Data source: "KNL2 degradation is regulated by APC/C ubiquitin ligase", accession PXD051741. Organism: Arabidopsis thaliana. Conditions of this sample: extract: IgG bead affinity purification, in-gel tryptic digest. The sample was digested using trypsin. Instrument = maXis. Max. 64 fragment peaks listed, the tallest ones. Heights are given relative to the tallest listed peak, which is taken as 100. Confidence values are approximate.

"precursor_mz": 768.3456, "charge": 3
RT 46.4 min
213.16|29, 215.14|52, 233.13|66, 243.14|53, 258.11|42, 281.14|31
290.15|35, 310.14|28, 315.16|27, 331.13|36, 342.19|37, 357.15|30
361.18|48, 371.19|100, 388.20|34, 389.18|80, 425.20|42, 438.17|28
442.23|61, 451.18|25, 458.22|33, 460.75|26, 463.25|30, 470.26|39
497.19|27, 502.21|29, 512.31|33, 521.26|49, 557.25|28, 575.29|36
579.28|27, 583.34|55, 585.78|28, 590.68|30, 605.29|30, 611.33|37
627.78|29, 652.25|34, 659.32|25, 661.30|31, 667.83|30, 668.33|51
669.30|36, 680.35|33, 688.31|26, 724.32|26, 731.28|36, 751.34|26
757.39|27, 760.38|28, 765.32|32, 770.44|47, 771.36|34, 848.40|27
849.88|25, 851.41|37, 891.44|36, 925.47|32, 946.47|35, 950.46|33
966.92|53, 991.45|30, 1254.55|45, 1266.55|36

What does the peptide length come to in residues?
Residues: 19.

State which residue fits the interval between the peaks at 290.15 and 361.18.
The difference is 71.03, which corresponds to alanine (A), residue mass 71.04.

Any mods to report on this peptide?
Yes, carbamidomethylation on C6 and oxidation on M14.

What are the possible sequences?
LEQAYC[Carbamidomethyl]GNIGFEYM[Oxidation]HIADR, probability 0.99

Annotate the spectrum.
371.19 [b3]; 442.23 [b4]; 966.92 [y16²⁺]; 243.14 [b2]; 215.14 [a2]; 361.18 [y3]; 1254.55 [y10]; 425.20 [b4-NH3]; 611.33 [y5]; 290.15 [y2]; 765.32 [b6]; 605.29 [b5]; 627.78 [y10²⁺]; 849.88 [y14²⁺]